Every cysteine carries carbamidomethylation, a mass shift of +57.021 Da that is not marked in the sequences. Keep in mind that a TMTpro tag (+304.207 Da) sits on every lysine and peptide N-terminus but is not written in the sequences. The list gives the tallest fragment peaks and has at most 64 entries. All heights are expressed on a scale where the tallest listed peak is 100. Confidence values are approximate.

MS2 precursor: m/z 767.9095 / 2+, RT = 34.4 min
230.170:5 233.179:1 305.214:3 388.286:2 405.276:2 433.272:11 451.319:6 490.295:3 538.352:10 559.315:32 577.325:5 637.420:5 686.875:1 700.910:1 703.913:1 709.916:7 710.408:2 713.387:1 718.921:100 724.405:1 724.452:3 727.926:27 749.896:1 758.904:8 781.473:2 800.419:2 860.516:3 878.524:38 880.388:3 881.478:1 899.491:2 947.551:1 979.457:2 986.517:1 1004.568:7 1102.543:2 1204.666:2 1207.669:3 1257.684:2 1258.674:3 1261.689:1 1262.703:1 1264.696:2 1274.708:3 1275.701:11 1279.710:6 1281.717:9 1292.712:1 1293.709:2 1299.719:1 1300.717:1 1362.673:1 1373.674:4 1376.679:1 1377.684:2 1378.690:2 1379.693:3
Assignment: QGS(+79.97)PGSVSK (very high, 99%)
Chemical formula: C50[13C]14H110N13[15N]4O23P
Calculated mass: 1533.8049 Da
Mass error: -0.3 ppm
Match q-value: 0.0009
Protein: Insulin-like growth factor 2 mRNA-binding protein 3 (IGF2BP3, O00425)
Observed mass: 1533.804 Da
Order taken from the database: none
Fragment ions: 305.214 tag ion, 405.276 a1, 433.272 b1, 451.319 y1, 490.295 b2, 538.352 y2, 559.315 b3-H3PO4, 637.420 y3, 713.387 b5-H3PO4, 718.921 precursor-H3PO4^2+, 724.452 y4, 758.904 precursor-H2O^2+, 781.473 y5, 800.419 b6-H3PO4, 860.516 y6-H2O, 878.524 y6, 880.388 b6-H2O, 899.491 b7-H3PO4, 947.551 y7-H3PO4, 979.457 b7-H2O, 986.517 b8-H3PO4, 1004.568 y8-H3PO4, 1102.543 y8

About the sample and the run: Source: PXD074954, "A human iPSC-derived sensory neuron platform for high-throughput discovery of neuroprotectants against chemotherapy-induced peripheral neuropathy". Sample source (organism): Homo sapiens. Digestion was done with trypsin. The spectra come from Orbitrap Ascend, and fragmentation was by HCD.